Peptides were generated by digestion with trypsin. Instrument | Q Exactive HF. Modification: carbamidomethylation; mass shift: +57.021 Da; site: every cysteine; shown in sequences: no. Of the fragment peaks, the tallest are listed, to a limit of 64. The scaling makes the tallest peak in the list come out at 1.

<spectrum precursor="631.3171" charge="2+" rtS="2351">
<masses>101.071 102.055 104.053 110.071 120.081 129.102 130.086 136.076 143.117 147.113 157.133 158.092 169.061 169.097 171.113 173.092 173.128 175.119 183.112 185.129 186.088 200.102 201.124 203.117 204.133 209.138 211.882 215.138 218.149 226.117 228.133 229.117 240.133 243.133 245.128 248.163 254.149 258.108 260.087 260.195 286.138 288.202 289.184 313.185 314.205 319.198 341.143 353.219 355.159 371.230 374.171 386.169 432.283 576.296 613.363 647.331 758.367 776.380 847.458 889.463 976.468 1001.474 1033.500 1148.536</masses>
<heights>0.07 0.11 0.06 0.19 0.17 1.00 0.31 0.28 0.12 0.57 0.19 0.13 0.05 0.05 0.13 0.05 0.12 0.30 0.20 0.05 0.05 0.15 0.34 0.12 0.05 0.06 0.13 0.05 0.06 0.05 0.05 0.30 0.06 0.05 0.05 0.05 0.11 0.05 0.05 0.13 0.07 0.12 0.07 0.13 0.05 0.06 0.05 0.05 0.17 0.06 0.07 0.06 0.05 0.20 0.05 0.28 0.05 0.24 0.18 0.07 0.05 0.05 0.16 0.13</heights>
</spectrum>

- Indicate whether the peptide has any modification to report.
  No, none to report.

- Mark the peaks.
  102.06	immonium E
129.10	y1-H2O
130.09	y1-NH3
147.11	y1
201.12	a2
218.15	y2
229.12	b2
258.11	int EAG
260.09	int DGS
286.14	b3
289.18	y3
355.16	b4-H2O
576.30	y6
647.33	y7
758.37	y8-H2O
776.38	y8
889.46	y9
1033.50	y11
1148.54	y12

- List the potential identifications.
  LDGSLEAGTEAAK
Conf.: 99%